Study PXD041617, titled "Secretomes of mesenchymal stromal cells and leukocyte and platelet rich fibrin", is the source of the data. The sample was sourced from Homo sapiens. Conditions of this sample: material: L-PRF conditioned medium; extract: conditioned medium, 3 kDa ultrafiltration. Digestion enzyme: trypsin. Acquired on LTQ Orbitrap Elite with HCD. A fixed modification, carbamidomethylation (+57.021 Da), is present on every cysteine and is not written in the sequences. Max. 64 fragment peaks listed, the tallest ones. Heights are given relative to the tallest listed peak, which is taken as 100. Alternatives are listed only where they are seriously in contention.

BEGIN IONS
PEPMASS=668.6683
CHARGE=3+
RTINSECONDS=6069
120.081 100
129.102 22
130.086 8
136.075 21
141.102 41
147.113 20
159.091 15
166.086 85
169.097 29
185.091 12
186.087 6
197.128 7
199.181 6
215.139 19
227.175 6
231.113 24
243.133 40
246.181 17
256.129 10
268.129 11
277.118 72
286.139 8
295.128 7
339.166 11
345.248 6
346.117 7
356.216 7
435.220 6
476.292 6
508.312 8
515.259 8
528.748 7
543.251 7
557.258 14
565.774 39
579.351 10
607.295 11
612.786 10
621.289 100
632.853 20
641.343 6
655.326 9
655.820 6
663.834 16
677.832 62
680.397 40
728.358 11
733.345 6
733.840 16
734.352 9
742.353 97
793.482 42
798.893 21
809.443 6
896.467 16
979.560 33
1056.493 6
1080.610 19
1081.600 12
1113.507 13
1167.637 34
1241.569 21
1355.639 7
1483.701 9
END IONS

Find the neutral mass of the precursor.
That works out to 2002.983 Da: (m/z − 1.00728) × 3.

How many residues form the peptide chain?
17 residues.

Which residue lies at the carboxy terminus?
F = phenylalanine.

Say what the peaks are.
166.086 → y1 +F
295.128 → y2 +E
476.292 → b4
896.467 → b8
1056.493 → b9 +C
528.748 → b9++
1113.507 → b10 +G
557.258 → b10++
1241.569 → b11 +Q
621.289 → b11++
677.832 → b12++ +L
1483.701 → b13 +E
742.353 → b13++
798.893 → b14++ +I
277.118 → y2-H2O
733.345 → b13-H2O++
733.840 → b13-NH3++
186.087 → internal GQ
199.181 → internal IL-CO
215.139 → internal LE-CO
227.175 → internal IL
243.133 → internal LE
346.117 → internal CGQ
356.216 → internal LEI
120.081 → F immonium
136.075 → Y immonium

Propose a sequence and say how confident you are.
KPLHYAADCGQLEILEF [99%]

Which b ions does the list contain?
b4, b8, b9, b10, b11, b12, b13 and b14.

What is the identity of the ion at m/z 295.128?
Assignment for m/z 295.128: y2, i.e. the last 2 residues (EF), charge 1+.